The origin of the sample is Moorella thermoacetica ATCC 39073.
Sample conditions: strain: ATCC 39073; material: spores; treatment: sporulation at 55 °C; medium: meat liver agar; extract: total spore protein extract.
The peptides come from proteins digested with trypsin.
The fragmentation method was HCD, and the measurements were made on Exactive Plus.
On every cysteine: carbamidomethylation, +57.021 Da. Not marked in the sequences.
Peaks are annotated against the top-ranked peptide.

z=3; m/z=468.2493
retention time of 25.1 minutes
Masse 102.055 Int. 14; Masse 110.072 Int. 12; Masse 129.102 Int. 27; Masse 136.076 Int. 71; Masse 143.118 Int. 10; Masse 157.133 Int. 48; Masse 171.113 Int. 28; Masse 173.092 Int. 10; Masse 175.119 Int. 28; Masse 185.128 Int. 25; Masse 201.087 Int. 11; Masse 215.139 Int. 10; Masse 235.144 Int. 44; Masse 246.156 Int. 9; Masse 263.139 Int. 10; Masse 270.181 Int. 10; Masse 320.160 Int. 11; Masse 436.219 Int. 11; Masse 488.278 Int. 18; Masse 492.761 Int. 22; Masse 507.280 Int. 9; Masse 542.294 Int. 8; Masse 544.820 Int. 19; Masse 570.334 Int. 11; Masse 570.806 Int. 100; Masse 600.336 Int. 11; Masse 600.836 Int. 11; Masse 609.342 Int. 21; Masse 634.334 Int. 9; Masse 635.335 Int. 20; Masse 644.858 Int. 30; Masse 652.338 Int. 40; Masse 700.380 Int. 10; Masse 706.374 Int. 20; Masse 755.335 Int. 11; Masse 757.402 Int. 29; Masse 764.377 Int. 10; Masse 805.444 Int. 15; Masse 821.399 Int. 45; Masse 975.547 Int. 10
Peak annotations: 110.072 (immonium H), 136.076 (immonium Y), 175.119 (y1), 235.144 (a2), 263.139 (b2), 270.181 (internal GVI), 320.160 (b3), 436.219 (y7++), 492.761 (y8++), 542.294 (y9++), 570.806 (y10++), 652.338 (y11++), 755.335 (y6-NH3)
Ranked matches:
#1 VYGVIVSCGHRR (confidence 99%)
Calculated mass: 1401.7299 Da; Explained intensity: 44%; Backbone bonds with an ion: 6 of 11; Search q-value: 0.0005